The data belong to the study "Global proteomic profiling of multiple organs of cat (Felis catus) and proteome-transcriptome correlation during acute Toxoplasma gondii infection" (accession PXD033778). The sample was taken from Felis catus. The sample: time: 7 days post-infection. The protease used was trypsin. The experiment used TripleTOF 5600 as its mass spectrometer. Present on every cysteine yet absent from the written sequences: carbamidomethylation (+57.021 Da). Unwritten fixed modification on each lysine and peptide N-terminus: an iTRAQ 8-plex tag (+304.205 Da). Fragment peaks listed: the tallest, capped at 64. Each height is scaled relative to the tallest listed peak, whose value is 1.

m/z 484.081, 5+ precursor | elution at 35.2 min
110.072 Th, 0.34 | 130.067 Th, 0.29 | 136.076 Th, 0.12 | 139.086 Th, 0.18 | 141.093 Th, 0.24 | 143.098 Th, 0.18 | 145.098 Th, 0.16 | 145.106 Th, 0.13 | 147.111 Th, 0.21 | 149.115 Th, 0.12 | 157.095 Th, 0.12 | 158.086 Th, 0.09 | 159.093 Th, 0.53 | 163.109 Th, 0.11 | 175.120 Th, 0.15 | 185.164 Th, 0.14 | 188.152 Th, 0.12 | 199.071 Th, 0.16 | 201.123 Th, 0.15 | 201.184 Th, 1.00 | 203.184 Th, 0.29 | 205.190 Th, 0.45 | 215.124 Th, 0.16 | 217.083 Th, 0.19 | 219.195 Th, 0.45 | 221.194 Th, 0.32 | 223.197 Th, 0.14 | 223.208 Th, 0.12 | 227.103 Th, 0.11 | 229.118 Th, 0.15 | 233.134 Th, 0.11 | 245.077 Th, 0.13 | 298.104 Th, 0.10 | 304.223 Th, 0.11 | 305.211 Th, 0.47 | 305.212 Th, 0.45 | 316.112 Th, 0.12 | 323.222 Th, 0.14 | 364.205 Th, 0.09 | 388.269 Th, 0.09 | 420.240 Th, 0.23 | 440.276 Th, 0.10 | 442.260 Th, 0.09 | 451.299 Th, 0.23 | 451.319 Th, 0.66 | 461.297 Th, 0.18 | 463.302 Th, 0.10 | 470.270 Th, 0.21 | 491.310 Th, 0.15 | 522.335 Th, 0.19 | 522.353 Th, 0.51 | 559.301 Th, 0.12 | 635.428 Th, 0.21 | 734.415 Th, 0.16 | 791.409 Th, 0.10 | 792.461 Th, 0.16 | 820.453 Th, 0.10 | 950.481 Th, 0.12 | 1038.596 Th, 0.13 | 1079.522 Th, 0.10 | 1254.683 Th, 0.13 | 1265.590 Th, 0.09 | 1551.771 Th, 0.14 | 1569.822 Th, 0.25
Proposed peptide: WKDTDEADLVLAK (fairly confident)
Matched intensity: 23%; Cleavages seen: 5 of 12; Organism: Felis catus; Neutral mass: 2415.369 Da; Residues whose order the peaks leave open: W1-D5, E6-D8, L9-V10
Fragment matches: {"y1": 451.319, "imm W": 159.093, "y2": 522.353, "tag ion": 305.211, "b8": 1569.822, "y3": 635.428, "b8-H2O": 1551.771, "b5": 1254.683, "a1": 463.302}